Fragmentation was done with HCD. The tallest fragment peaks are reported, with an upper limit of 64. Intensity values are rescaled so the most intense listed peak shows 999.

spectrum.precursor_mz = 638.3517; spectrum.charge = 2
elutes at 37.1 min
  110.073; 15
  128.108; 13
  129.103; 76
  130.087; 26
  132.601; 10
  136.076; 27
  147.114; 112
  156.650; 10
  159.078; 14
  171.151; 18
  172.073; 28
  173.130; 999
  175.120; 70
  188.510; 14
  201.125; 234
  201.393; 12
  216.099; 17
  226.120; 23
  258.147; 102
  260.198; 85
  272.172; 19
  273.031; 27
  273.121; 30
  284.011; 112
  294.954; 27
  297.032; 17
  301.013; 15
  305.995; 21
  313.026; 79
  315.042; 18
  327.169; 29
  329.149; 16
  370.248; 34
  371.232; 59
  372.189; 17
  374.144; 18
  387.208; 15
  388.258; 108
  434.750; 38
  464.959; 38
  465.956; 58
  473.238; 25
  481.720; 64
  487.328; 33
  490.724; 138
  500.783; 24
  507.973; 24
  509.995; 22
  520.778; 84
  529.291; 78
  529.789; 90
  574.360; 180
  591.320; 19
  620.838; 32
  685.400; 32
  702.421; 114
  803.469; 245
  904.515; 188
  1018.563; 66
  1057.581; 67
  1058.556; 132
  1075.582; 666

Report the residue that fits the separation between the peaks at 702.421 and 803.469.
With a residue mass of 101.048, threonine (T) matches the gap of 101.048.

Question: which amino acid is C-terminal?
K = lysine.

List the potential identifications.
SIGNTTQSVQLK (99%)

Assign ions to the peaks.
* 147.11 = y1 +K
* 260.20 = y2 +L
* 388.26 = y3 +Q
* 487.33 = y4 +V
* 574.36 = y5 +S
* 702.42 = y6 +Q
* 803.47 = y7 +T
* 904.52 = y8 +T
* 1018.56 = y9 +N
* 1075.58 = y10 +G
* 201.13 = b2 +SI
* 258.15 = b3 +G
* 372.19 = b4 +N
* 473.24 = b5 +T
* 129.10 = y1-H2O
* 130.09 = y1-NH3
* 370.25 = y3-H2O
* 371.23 = y3-NH3
* 685.40 = y6-NH3
* 500.78 = y9-H2O++
* 1057.58 = y10-H2O
* 1058.56 = y10-NH3
* 529.29 = y10-H2O++
* 173.13 = a2
* 172.07 = internal-GN
* 216.10 = internal-NT
* 273.12 = internal-GNT
* 529.79 = y10-H2O++ isotope

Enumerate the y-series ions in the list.
y1, y2, y3, y4, y5, y6, y7, y8, y9 and y10.